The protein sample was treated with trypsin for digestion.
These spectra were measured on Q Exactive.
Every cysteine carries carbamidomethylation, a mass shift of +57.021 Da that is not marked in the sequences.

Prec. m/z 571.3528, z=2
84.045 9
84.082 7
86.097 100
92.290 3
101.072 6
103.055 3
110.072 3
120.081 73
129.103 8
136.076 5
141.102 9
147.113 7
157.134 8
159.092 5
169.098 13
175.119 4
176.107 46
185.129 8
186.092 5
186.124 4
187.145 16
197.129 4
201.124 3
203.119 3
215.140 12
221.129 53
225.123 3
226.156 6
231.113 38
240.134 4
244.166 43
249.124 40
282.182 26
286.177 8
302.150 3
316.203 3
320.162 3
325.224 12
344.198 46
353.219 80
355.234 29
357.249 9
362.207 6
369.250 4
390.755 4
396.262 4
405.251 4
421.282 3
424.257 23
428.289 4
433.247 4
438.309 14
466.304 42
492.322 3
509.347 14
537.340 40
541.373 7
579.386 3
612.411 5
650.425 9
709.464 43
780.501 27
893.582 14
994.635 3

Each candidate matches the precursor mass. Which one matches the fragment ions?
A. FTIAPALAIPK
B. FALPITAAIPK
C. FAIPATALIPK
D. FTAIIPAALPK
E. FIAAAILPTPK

Option: A; peptide: FTIAPALAIPK.

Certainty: secure
What each peak is:
86.10	L/I immonium
353.22	int IAPA
120.08	F immonium
221.13	a2
344.20	b3-H2O
709.46	y7
244.17	y2
466.30	int PALAI
249.12	b2
231.11	b2-H2O
355.23	y7++
780.50	y8
282.18	int IAP
187.15	int TI-CO
893.58	y9
169.10	int AP
215.14	int TI
141.10	int AP-CO
357.25	y3
185.13	int IA
157.13	int IA-CO
286.18	int TIA
129.10	y1-H2O
541.37	y5
84.08	K-NH3 immonium
147.11	y1
226.16	y2-H2O
362.21	b3
612.41	y6
197.13	int TI-H2O
369.25	int ALAI
433.25	b4
240.13	int APA
428.29	y4
405.25	a4
390.76	y8++
994.64	y10